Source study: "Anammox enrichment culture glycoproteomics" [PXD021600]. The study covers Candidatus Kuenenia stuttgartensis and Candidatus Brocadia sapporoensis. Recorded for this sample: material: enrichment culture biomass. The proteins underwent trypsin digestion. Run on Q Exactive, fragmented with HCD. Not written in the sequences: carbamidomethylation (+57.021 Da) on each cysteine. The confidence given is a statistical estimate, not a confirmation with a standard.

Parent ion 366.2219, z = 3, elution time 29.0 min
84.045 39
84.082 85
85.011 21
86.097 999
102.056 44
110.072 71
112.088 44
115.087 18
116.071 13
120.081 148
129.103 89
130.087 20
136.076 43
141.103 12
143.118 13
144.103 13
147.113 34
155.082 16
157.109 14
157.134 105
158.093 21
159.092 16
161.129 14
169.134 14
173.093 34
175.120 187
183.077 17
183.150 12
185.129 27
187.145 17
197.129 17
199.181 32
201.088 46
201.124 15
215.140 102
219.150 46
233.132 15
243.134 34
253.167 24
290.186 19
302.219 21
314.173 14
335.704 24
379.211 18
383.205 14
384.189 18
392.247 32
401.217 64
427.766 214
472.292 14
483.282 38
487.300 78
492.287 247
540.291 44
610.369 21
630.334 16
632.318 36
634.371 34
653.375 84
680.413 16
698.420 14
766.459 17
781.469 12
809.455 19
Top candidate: IEAIIRPER
ID confidence: very strong, 99%
Monoisotopic mass: 1095.6400 Da; Error: +3.5 ppm; Intensity explained: 69%; Bond coverage: 6 of 8; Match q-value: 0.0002; Protein match: Nitrogen regulatory protein P-II (nrp_3, A0A2C9CKI9); Protein positions: 4-12; Protein's organism: Kuenenia stuttgartiensis; Observed mass: 1095.644 Da
Peak assignments:
  86.097 imm(L/I)
  492.287 y8²⁺
  427.766 y7²⁺
  175.120 y1
  157.134 internal AI-CO
  215.140 a2
  653.375 y5-NH3
  401.217 y3
  201.088 internal EA
  102.056 imm(E)
  112.088 imm(R-NH3)
  540.291 y4-NH3
  84.045 imm(E-H2O)
  483.282 y8-H2O²⁺
  173.093 internal EA-CO
  243.134 b2
  392.247 y6²⁺
  185.129 internal AI
  335.704 y5²⁺
  158.093 y1-NH3
  384.189 y3-NH3
  183.077 internal EA-H2O
  766.459 y6-NH3
  314.173 b3
  383.205 y3-H2O
  157.109 y1-H2O